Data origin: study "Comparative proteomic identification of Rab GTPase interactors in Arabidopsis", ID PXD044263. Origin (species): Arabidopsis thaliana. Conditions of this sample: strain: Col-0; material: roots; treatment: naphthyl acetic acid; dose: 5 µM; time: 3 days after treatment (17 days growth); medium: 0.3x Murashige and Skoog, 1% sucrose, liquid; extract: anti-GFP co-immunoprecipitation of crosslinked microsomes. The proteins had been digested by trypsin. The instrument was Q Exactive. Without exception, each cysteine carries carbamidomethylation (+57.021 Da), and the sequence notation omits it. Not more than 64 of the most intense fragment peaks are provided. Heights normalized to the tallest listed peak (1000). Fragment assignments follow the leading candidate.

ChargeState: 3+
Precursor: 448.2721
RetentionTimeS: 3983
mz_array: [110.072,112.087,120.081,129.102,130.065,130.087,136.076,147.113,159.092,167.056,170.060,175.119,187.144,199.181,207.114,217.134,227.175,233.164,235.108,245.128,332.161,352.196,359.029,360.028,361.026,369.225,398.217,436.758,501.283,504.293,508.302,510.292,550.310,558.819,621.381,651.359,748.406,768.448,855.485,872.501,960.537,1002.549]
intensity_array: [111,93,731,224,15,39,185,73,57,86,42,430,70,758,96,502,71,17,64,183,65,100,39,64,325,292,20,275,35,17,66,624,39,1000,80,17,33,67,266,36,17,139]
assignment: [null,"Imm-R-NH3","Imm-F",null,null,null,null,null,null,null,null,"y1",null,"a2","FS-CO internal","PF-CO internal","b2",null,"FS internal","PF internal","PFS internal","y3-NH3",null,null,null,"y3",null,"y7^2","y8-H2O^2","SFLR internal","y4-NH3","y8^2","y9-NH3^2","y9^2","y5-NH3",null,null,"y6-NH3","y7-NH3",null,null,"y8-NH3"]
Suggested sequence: IIPFSFLRPPR (prob. 99%)
Mods: none
Chemical formula: C66H103N17O13
Monoisotopic mass: 1341.7921 Da
Precursor error: +1.7 ppm
Intensity explained: 80%
Cleavages seen: 5 of 10
Residues whose order the peaks leave open: S5-R8